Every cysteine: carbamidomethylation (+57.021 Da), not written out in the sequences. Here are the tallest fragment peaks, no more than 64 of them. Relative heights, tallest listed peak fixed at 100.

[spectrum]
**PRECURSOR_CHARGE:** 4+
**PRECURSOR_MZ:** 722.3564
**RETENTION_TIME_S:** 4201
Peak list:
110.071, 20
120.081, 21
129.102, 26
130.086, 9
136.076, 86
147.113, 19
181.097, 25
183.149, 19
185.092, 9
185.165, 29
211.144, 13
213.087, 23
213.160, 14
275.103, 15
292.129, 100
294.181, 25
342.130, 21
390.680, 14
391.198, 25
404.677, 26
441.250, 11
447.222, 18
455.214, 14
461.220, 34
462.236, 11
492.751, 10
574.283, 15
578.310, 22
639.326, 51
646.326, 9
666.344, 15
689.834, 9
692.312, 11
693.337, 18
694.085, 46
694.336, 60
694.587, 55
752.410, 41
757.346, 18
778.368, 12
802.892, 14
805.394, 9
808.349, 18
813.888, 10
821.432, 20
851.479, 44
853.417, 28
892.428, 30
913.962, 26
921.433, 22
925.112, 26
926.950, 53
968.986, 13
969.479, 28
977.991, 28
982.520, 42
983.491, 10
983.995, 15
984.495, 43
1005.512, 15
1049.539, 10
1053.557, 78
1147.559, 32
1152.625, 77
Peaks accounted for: {"y(1) +K": 147.113, "y(2) +F": 294.181, "y(3) +F": 441.250, "y(4) +H": 578.310, "y(5) +D": 693.337, "y(6) +K": 821.432, "y(7) +Y": 984.495, "y(7)(2+)": 492.751, "y(8) +Y": 1147.559, "y(8)(2+)": 574.283, "y(10)(2+) +AL": 666.344, "y(13)(2+) +TGD": 802.892, "y(14)(2+) +T": 853.417, "y(15)(2+) +F": 926.950, "y(16)(2+) +I": 983.491, "y(23)(3+)": 925.112, "y(23)(4+)": 694.085, "b(2) +LP": 211.144, "b(4) +DE": 455.214, "b(8)": 921.433, "b(8)(2+)": 461.220, "b(14)(2+)": 778.368, "b(15)(2+) +A": 813.888, "y(1)-H2O": 129.102, "y(1)-NH3": 130.086, "a(2)": 183.149, "int. PDE": 342.130, "imm. H": 110.071, "imm. F": 120.081, "imm. Y": 136.076, "y(23)(4+) isotope": 694.336, "y(23)(4+) 2nd isotope": 694.587, "y(16)(2+) isotope": 983.995}
Proposed peptide: LPDEIESHIFTTGDALYYKDHFFK
P(correct): 99%
Modifications: none
Formula: C136H192N30O40
Theoretical neutral mass: 2885.3912 Da
Explained intensity: 49%
Bonds covered: 17 of 23
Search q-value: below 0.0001
Source protein: Pyrrolo-quinoline quinone repeat domain-containing protein (SMUL_0761, A0AA86DZ35)
Protein's organism: Sulfurospirillum multivorans
Observed mass: 2885.396 Da

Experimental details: The study's record names Sulfurospirillum multivorans and Sulfurospirillum cavolei NBRC 109482. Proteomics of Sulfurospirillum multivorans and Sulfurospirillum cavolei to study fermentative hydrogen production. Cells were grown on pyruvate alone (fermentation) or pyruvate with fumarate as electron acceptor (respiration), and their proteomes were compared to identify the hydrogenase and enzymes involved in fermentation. Experimental condition: material: cells; extract: crude extract, short SDS gel cleanup. Proteolysis was carried out with trypsin. The instrument was Orbitrap Fusion, and the fragmentation method was HCD.